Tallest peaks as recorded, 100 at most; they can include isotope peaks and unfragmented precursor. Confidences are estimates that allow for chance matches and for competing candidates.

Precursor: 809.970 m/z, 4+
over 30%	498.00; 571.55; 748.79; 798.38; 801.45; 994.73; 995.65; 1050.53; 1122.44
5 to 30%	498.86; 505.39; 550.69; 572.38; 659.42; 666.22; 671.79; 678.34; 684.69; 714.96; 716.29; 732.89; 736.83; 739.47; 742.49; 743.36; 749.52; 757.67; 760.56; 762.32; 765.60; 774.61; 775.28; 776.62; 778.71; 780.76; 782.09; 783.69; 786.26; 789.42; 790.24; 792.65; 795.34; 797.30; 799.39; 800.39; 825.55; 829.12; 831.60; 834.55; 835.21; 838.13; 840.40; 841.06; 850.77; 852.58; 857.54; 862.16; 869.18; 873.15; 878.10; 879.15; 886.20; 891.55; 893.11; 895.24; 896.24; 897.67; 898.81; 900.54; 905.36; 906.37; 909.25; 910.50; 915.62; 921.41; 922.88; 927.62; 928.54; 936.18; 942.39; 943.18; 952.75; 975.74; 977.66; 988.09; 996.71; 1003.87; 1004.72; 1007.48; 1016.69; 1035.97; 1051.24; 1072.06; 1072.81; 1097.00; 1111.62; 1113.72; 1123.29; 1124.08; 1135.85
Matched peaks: y6 at 897.67, y7 +P at 994.73, y7++ at 498.00, b7++ at 571.55, b10++ +PEQ at 748.79, b12++ +TA at 834.55, b13++ +S at 878.10, b17++ at 1122.44, b12-H2O++ at 825.55, b13-H2O++ at 869.18, y6 M+1 at 898.81, y7 M+1 at 995.65
Call: (+229.16)-K(+229.16)ASLVALPEQTASEEETPPPLLTK(+229.16)
Confidence: secure, 99%
Other candidates: none found
Mods: a TMT 6/10/11-plex tag on the N-terminus, a TMT 6/10/11-plex tag on K1 and a TMT 6/10/11-plex tag on K24 | Chemical formula: C137[13C]12H249N30[15N]3O45 | Explained intensity: 29% | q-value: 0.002 | Protein: Apoptotic chromatin condensation inducer in the nucleus (ACIN1, Q9UKV3) | Precursor neutral mass: 3235.851 Da | Order not fixed by the main ion series: K1-L7, P8-Q10, T11-A12, E14-T17, P19-K24

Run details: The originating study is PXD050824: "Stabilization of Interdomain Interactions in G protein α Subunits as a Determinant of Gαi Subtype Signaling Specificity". The sample was obtained from Homo sapiens. The sample was digested using trypsin. The measurements used Orbitrap Fusion as the mass spectrometer and CID for fragmentation. Fragments were measured at unit resolution, so match them within 0.5 m/z.